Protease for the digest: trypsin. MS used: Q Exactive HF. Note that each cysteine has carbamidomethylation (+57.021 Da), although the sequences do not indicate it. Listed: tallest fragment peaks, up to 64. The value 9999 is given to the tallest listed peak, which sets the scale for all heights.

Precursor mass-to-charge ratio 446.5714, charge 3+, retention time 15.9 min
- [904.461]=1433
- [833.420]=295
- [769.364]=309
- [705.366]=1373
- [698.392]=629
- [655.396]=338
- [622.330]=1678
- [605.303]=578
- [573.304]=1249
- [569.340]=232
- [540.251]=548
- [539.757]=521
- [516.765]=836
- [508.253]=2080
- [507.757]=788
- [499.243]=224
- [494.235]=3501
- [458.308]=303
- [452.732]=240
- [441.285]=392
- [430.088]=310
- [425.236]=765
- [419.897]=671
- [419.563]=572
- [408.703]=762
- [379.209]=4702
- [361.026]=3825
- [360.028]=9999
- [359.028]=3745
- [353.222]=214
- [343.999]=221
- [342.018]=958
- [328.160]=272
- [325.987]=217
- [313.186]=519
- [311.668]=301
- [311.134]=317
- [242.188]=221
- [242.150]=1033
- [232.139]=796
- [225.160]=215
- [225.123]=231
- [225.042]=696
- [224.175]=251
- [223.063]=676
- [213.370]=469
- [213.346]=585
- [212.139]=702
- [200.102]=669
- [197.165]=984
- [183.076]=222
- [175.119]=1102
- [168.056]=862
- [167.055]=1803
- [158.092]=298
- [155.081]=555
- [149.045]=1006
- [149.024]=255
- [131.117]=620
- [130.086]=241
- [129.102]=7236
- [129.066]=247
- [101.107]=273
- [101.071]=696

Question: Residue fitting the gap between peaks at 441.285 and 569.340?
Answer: The observed gap, 128.055, agrees with the residue mass of glutamine (Q), 128.059.

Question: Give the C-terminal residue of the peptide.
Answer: Arginine, symbol R.

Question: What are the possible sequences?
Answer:
1) KLQAQM(+15.99)KDFGR (99%)

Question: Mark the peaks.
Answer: y3 (379.209) | y4 (494.235) | y5 (622.330) | y8-CH4SO (904.461) | y6-CH4SO (705.366) | y10-CH4SO 2+ (573.304) | y1 (175.119) | y2 (232.139) | precursor-CH4SO 3+ (425.236) | b4-H2O 2+ (212.139) | Q immonium (101.071) | y10 2+ (605.303) | y9-NH3 2+ (540.251) | y9-H2O 2+ (539.757) | LQA internal (313.186) | b4 (441.285) | y6 (769.364) | y5 2+ (311.668) | y1-NH3 (158.092) | y7-CH4SO (833.420) | a1 (101.107) | QAQ internal (328.160) | b2-H2O (224.175) | b5 (569.340) | b2 (242.188) | b2-NH3 (225.160) | b3-NH3 (353.222)

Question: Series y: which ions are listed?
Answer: y1, y2, y3, y4, y5, y6 and y10.